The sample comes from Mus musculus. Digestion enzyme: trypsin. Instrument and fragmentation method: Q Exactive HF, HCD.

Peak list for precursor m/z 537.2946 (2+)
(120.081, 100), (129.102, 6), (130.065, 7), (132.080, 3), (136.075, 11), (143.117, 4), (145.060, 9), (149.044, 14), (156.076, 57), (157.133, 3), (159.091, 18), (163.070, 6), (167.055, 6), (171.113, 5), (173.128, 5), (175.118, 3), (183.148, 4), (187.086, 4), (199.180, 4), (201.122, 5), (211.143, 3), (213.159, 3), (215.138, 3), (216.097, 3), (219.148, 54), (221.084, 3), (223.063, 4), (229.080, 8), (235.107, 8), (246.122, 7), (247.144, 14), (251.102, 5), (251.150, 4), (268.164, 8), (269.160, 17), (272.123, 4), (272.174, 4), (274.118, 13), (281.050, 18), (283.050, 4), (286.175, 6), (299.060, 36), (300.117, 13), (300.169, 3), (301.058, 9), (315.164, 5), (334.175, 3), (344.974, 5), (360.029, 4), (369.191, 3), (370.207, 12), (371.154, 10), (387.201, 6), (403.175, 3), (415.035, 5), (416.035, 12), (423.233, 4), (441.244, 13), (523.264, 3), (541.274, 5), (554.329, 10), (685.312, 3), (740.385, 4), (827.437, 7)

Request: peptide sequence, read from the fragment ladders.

Precursor m/z 537.2946 at 2+ works out to 1072.575 Da neutral mass.

For the y series, read from the C-terminus and start from water plus a proton (19.018):
y1 156.076: +137.058 = H
y2 269.160: +113.084 = L/I
y3 370.207: +101.047 = T
y4 441.244: +71.037 = A
y5 554.329: +113.085 = L/I
y7 827.437: +273.108 = maybe S + W; order not shown
Step from the final y ion to the whole peptide (MH+): 246.14 = maybe F + V; order not shown

Beginning at a proton (1.007), read the b ions from the N-terminus:
b2 247.144: +246.137 = maybe F + V; order not shown
b3 334.175: +87.031 = S

The complement of y 554.329 lies 186.09 from b 334.175: W

These singly charged ions give only part of the sequence: [246.137 Da]SWLATLH. Any L could be I.

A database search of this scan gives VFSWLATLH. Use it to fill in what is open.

- VF: calculated 246.137, observed 246.137
Its calculated mass is 1072.571 Da, and the precursor gives 1072.575.

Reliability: near certain
What each peak is: 156.076 is y1 | 269.160 is y2 | 370.207 is y3 | 441.244 is y4 | 554.329 is y5 | 827.437 is y7 | 247.144 is b2 | 334.175 is b3 | 251.150 is y2-18 | 423.233 is y4-18 | 219.148 is a2 | 215.138 is int. TL | 235.107 is int. FS | 246.122 is int. SW-28 | 268.164 is int. LAT-18 | 272.174 is int. WL-28 | 274.118 is int. SW | 286.175 is int. LAT | 300.169 is int. WL | 369.191 is int. SWL-18 | 387.201 is int. SWL | 120.081 is imm. F | 159.091 is imm. W